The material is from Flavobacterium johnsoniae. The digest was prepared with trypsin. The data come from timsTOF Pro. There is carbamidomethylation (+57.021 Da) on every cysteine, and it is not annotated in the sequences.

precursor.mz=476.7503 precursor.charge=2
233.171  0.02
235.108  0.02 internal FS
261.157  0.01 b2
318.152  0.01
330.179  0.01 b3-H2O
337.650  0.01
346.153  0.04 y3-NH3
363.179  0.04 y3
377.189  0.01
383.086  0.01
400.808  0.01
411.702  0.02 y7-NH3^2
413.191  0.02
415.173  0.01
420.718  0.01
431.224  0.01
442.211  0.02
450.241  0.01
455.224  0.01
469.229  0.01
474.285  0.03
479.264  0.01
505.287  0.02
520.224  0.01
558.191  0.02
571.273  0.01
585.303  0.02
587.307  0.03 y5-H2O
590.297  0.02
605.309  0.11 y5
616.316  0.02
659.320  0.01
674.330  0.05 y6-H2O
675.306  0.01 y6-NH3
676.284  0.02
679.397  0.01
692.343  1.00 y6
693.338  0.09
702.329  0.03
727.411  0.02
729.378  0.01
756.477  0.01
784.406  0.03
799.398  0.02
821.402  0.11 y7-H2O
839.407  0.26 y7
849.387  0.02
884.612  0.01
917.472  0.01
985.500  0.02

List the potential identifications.
LFSEIGMR (confidence 0.98)

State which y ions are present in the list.
y3, y5, y6 and y7.